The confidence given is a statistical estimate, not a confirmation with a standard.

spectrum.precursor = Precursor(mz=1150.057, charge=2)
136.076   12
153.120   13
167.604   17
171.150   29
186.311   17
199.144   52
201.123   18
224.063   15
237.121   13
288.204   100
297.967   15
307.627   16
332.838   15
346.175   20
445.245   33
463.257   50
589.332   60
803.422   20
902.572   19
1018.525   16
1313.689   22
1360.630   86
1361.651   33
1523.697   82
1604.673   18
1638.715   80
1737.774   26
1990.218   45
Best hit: VVVTYVDYGNEQEVDVSDLR
Est. probability: 0.90
Modified residues: none
Calculated mass: 2298.1016 Da
Matched intensity: 65%
Cleavages seen: 8 of 19
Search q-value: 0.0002
Stretches of unproven order: V3-Y5, G9-E13, V14-D15, V16-D18, L19-R20
Peak annotations:
m/z 136.076: imm. Y
m/z 171.150: a2
m/z 199.144: b2
m/z 201.123: internal VT
m/z 288.204: y2
m/z 463.257: internal VVTY
m/z 589.332: y5
m/z 803.422: y7
m/z 1360.630: y12
m/z 1523.697: y13
m/z 1638.715: y14
m/z 1737.774: y15

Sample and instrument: Species listed for the study: Spodoptera frugiperda and Trichoplusia ni. Experimental condition: strain: High Five; material: cells; extract: tryptic peptides, high pH reversed-phase prefractionated; method: MaxQuant Andromeda peak list, HCD FTMS. The proteins were cleaved with trypsin. The peak lists were processed by MaxQuant, which moves fragments of known charge to their 1+ m/z.